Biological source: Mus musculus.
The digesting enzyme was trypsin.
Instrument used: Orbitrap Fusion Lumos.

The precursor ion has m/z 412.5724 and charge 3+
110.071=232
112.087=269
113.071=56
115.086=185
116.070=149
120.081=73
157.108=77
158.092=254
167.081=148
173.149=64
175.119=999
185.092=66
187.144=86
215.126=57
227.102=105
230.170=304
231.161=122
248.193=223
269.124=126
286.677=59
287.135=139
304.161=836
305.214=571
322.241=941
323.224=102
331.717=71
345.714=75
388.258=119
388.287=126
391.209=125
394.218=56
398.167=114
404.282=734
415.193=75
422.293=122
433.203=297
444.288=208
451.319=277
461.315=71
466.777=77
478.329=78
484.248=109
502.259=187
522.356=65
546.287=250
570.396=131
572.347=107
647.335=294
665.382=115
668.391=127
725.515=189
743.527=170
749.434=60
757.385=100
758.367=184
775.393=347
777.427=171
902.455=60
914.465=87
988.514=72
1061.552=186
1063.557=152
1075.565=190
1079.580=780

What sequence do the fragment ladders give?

Neutral mass 1234.695 Da (precursor m/z 412.5724, 3+).

y ions: C-terminus first, starting mass water plus a proton (19.018):
y1 175.119: +156.101 = R
y2 304.161: +129.042 = E
y3 433.203: +129.042 = E
y4 546.287: +113.084 = L/I
y5 647.335: +101.048 = T
y6 775.393: +128.058 = Q
Whole peptide (MH+) minus the last y ion: 460.31 = R with the terminal +304.21

Record: peptide [TMTpro]-RQTIEER, matched; mass 1234.695 Da, calculated. The ladders do not distinguish L from I.

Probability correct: 0.99
Assignments: 175.119 = y1; 304.161 = y2; 433.203 = y3; 546.287 = y4; 647.335 = y5; 775.393 = y6; 461.315 = b1; 231.161 = b1^2; 345.714 = b3^2; 466.777 = b5^2; 157.108 = y1-H2O; 158.092 = y1-NH3; 287.135 = y2-NH3; 415.193 = y3-H2O; 757.385 = y6-H2O; 758.367 = y6-NH3; 572.347 = b2-NH3; 286.677 = b2-NH3^2; 112.087 = Imm-R-NH3; 305.214 = intact tag